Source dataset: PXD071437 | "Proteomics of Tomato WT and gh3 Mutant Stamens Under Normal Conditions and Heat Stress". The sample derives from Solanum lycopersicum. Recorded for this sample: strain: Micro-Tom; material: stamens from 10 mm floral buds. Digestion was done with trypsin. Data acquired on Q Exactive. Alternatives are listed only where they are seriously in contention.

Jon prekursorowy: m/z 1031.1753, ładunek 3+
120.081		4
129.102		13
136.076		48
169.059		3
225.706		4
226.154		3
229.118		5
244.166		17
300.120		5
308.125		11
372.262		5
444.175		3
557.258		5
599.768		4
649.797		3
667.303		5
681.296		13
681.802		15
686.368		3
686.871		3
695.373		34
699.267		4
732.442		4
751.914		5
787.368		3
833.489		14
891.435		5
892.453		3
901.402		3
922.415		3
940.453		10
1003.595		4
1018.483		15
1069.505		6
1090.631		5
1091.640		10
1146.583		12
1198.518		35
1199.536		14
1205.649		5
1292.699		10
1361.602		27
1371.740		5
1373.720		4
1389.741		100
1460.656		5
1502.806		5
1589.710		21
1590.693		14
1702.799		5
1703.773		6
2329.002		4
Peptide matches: {"SGYFDEKLEEYVEIPSDSGITFNVKPK": 0.99}
Intensity explained: 81%; Bond coverage: 17 of 26; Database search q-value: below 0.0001; Protein match: phosphoglycerate mutase (2,3-diphosphoglycerate-independent) (LOC101248497, A0A3Q7H9K1); Location: 374-400; Observed mass: 3090.504 Da; Order not fixed by the main ion series: S1-Y3, F4-E6, K7-L8, G19-I20, F22-V24, P26-K27
Marked peaks: imm(F) (120.081) | y1-18 (129.102) | imm(Y) (136.076) | y2-18 (226.154) | internal-VE (229.118) | y2 (244.166) | internal-PSD (300.120) | b3 (308.125) | y3 (372.262) | internal-PSDSG (444.175) | internal-PSDSGI (557.258) | b10^2+ (599.768) | b11^2+ (681.296) | b11^2+ isotope (681.802) | y13-18^2+ (686.368) | y13-17^2+ (686.871) | y13^2+ (695.373) | b6 (699.267) | y6 (732.442) | y14^2+ (751.914) | y7 (833.489) | b8-18 (922.415) | b8 (940.453) | y9 (1003.595) | b9 (1069.505) | y10 (1090.631) | b10 (1198.518) | y11 (1205.649) | y12 (1292.699) | b11 (1361.602) | y13-18 (1371.740) | y13 (1389.741) | b12 (1460.656) | y14 (1502.806) | b13 (1589.710) | b14 (1702.799)